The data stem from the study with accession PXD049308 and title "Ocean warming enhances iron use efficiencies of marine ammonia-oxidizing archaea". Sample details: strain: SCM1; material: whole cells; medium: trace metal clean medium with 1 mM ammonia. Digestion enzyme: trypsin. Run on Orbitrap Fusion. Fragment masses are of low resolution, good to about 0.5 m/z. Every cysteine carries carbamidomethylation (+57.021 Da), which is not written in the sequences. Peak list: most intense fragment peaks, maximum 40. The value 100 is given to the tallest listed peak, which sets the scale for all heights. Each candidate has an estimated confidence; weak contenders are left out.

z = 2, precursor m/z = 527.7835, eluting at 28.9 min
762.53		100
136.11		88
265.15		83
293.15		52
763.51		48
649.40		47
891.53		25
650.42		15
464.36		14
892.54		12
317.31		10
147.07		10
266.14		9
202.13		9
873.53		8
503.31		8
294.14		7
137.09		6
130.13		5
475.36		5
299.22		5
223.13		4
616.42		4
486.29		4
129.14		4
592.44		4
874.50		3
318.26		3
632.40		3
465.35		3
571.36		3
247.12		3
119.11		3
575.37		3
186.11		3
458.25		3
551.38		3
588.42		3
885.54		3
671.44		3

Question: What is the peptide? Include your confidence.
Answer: YELGQFGIK (99%)

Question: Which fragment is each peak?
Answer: 129.14 [y_1-H2O], 130.13 [y_1-NH3], 147.07 [y_1], 265.15 [a_2], 293.15 [b_2], 299.22 [y_3-H2O], 317.31 [y_3], 464.36 [y_4], 465.35 [y_4 iso1], 575.37 [y_5-NH3], 592.44 [y_5], 632.40 [y_6-NH3], 649.40 [y_6], 650.42 [y_6 iso1], 762.53 [y_7], 763.51 [y_7 iso1], 873.53 [y_8-H2O], 891.53 [y_8], 892.54 [y_8 iso1]

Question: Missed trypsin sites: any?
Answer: There are none.

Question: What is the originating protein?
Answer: Short-chain dehydrogenase/reductase SDR (Nmar_1321, A9A2H8), residues 167 to 175.

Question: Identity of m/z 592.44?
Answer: The peak at m/z 592.44 comes from y_5, that is, the last 5 residues (QFGIK), charge 1+.

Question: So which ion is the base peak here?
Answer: m/z: 762.53 | Ion: y_7 | Description: the last 7 residues (LGQFGIK), charge 1+